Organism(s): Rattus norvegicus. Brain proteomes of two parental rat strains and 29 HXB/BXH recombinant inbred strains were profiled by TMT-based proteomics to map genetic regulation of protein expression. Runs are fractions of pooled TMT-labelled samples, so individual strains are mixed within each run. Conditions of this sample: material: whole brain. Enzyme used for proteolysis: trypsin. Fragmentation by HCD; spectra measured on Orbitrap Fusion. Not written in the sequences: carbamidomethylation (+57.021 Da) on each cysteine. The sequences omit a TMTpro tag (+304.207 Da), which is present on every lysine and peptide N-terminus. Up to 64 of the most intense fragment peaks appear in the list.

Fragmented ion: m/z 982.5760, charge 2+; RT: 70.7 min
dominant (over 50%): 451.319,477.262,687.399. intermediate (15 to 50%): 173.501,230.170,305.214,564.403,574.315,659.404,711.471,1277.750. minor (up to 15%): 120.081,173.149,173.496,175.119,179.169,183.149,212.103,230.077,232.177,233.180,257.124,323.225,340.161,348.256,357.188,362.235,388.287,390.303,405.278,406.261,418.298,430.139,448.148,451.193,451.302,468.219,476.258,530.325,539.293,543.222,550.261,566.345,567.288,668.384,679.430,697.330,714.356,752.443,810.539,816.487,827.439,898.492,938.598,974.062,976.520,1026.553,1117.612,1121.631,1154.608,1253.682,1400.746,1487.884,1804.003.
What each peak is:
y1 +K 451.32
y2 +I 564.40
y3 +F 711.47
y4 +V 810.54
y5 +Q 938.60
y8 +PNQ 1277.75
y10 +PI 1487.88
b1 +G 362.24
b2 +D 477.26
b3 +P 574.32
b4 +I 687.40
b6 +PN 898.49
b7 +Q 1026.55
b8 +Q 1154.61
b9 +V 1253.68
b10 +F 1400.75
a4 659.40
prec-17^2+ 974.06
internal PN 212.10
internal QQ 257.12
internal PNQ 340.16
internal PNQQ 468.22
internal PNQQV 567.29
internal PNQQVF 714.36
Imm-F 120.08
intact tag 305.21
Proposed peptide: GDPIPNQQVFIK (near certain)
Calculated mass: 1963.1388 Da | Intensity explained: 70% | Cleavages seen: 10 of 11 | Source protein: C3 and PZP-like, alpha-2-macroglobulin domain containing 8 (Mug6, A0A8I6AG69) | Residues: 367-378 | Species: Rattus norvegicus | Precursor neutral mass: 1963.137 Da | Stretches of unproven order: P5-N6